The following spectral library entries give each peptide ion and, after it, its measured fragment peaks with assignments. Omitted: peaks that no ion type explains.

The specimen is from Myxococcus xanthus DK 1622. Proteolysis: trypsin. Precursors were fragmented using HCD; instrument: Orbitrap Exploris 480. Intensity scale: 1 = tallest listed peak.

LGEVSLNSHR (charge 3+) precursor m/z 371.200
m/z: 286.139; height: 0.16; ann: int. GEV
m/z: 300.156; height: 0.14; ann: b3
m/z: 312.179; height: 0.19; ann: y2
m/z: 313.673; height: 0.15; ann: y5++
m/z: 348.679; height: 0.07; ann: y6-NH3++
m/z: 357.189; height: 0.51; ann: y6++
m/z: 373.170; height: 0.11; ann: int. GEVS
m/z: 398.212; height: 0.06; ann: y7-NH3++
m/z: 399.211; height: 0.44; ann: y3
m/z: 406.722; height: 0.51; ann: y7++
m/z: 462.240; height: 0.24; ann: y8-H2O++
m/z: 490.754; height: 0.07; ann: y9-H2O++
m/z: 491.244; height: 0.10; ann: y9-NH3++
m/z: 496.223; height: 0.11; ann: y4-NH3
m/z: 499.755; height: 0.44; ann: y9++
m/z: 513.253; height: 1.00; ann: y4
m/z: 609.312; height: 0.07; ann: y5-NH3
m/z: 626.338; height: 0.54; ann: y5
m/z: 695.355; height: 0.10; ann: y6-H2O
m/z: 812.439; height: 0.47; ann: y7
Reliability: 99%

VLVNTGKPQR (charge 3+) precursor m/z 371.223
m/z: 327.203; height: 0.25; ann: int. LVN
m/z: 334.696; height: 0.09; ann: y6-H2O++
m/z: 343.702; height: 0.19; ann: y6++
m/z: 383.204; height: 0.10; ann: y3-NH3
m/z: 391.716; height: 0.18; ann: y7-H2O++
m/z: 392.213; height: 0.15; ann: y7-NH3++
m/z: 400.231; height: 0.63; ann: y3
m/z: 400.721; height: 0.68; ann: y7++
m/z: 441.251; height: 0.11; ann: y8-H2O++
m/z: 441.750; height: 0.16; ann: y8-NH3++
m/z: 450.258; height: 1.00; ann: y8++
m/z: 506.800; height: 0.69; ann: y9++
m/z: 528.329; height: 0.10; ann: y4
m/z: 585.349; height: 0.41; ann: y5
m/z: 686.395; height: 0.33; ann: y6
m/z: 800.442; height: 0.46; ann: y7
Reliability: 99%